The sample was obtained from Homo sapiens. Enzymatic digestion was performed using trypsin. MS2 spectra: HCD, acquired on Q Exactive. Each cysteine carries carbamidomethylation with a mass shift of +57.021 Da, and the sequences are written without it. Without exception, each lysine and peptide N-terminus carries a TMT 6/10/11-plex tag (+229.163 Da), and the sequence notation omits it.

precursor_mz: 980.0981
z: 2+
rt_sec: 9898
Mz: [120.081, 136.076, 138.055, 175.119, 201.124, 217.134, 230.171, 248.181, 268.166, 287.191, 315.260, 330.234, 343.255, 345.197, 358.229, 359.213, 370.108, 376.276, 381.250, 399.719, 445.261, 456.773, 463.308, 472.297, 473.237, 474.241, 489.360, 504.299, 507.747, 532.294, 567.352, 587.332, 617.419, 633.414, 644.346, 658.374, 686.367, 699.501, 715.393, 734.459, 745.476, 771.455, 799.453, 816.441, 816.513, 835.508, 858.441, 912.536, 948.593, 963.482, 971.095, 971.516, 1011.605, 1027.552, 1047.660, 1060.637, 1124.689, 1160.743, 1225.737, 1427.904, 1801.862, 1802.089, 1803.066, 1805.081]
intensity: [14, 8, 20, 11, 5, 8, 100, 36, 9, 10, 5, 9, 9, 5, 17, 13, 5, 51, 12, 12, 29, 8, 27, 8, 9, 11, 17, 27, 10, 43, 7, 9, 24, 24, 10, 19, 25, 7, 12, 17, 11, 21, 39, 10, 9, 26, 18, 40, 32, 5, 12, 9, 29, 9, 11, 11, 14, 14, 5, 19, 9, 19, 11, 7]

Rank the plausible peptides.
GASSPGILVLTTGLSK (prob. 0.99)

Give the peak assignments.
* 201.124 = internal-LS
* 230.171 = cleaved tag
* 268.166 = internal-PGI
* 287.191 = b1
* 330.234 = a2
* 358.229 = b2
* 376.276 = y1
* 381.250 = internal-PGIL
* 445.261 = b3
* 463.308 = y2
* 504.299 = a4
* 532.294 = b4
* 633.414 = y4
* 658.374 = a6
* 686.367 = b6
* 734.459 = y5
* 771.455 = a7
* 799.453 = b7
* 835.508 = y6
* 912.536 = b8
* 948.593 = y7
* 971.095 = p-H2O^2+
* 1011.605 = b9
* 1047.660 = y8
* 1124.689 = b10
* 1160.743 = y9
* 1225.737 = b11
* 1427.904 = y12

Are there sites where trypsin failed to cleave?
None.

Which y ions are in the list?
y1, y2, y4, y5, y6, y7, y8, y9 and y12.